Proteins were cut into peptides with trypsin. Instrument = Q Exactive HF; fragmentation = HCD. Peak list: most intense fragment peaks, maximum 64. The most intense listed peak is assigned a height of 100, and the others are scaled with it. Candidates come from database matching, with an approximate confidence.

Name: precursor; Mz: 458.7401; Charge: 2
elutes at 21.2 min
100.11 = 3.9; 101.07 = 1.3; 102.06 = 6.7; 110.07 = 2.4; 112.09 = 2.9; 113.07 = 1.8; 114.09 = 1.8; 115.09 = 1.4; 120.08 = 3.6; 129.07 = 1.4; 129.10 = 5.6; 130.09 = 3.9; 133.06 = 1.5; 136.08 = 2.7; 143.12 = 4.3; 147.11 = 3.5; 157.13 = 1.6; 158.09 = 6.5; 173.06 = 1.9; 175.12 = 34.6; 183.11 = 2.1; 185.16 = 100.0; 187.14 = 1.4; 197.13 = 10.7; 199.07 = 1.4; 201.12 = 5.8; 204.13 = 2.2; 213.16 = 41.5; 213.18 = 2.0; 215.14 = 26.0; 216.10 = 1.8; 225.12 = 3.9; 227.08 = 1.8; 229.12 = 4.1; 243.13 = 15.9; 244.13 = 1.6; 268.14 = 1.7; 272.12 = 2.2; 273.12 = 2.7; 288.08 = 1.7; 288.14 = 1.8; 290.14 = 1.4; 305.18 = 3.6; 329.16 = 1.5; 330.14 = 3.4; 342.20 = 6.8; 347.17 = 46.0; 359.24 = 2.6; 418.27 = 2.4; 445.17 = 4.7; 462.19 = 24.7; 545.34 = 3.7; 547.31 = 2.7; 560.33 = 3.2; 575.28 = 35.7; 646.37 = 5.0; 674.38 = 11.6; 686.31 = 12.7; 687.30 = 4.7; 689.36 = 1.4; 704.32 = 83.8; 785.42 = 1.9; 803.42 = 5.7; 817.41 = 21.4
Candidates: {"VLEIDGDR": "99%"}
Intensity explained: 81%; Bonds covered: 7 of 7; Residues whose order the peaks leave open: none
Identified fragments:
102.06	immonium E
112.09	immonium R-17
158.09	y1-17
173.06	internal-DG
175.12	y1
185.16	a2
201.12	internal-ID-28
213.16	b2
215.14	internal-LE-28
225.12	internal-LE-18
229.12	internal-ID
243.13	internal-LE
273.12	y2-17
288.08	internal-DGD
288.14	y5^2
290.14	y2
329.16	y3-18
330.14	y3-17
342.20	b3
347.17	y3
445.17	y4-17
462.19	y4
575.28	y5
686.31	y6-18
704.32	y6
817.41	y7